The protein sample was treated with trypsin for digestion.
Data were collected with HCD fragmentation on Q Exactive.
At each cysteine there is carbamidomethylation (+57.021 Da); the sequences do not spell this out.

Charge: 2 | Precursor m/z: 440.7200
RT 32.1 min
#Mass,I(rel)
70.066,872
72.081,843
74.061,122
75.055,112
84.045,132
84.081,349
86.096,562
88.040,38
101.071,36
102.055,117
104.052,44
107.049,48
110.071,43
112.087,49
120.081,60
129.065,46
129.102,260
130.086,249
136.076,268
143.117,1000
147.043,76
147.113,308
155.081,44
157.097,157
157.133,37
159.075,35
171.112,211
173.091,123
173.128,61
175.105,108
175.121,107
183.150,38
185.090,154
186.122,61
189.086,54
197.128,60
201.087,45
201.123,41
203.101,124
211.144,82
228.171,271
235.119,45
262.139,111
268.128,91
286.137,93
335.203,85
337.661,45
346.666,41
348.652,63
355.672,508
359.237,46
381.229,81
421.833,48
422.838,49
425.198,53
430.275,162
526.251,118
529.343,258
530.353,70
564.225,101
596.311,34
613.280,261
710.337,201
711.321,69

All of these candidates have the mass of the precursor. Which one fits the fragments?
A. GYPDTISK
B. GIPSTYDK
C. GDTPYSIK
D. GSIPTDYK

Candidate B, GIPSTYDK. A count of matched b and y ions gives 1 for A, 8 for B, 1 for C and 3 for D.

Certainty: strong, 90%
Peak annotations:
* 147.11 = y1 +K
* 262.14 = y2 +D
* 425.20 = y3 +Y
* 526.25 = y4 +T
* 613.28 = y5 +S
* 710.34 = y6 +P
* 355.67 = y6²⁺
* 171.11 = b2 +GI
* 129.10 = y1-H2O
* 130.09 = y1-NH3
* 346.67 = y6-H2O²⁺
* 143.12 = a2
* 157.10 = internal-PS-CO
* 183.15 = internal-IP-CO
* 185.09 = internal-PS
* 189.09 = internal-ST
* 211.14 = internal-IP
* 268.13 = internal-PST-H2O
* 286.14 = internal-PST
* 564.23 = internal-PSTYD
* 70.07 = imm P
* 74.06 = imm T
* 84.08 = imm K-NH3
* 86.10 = imm L/I
* 88.04 = imm D
* 136.08 = imm Y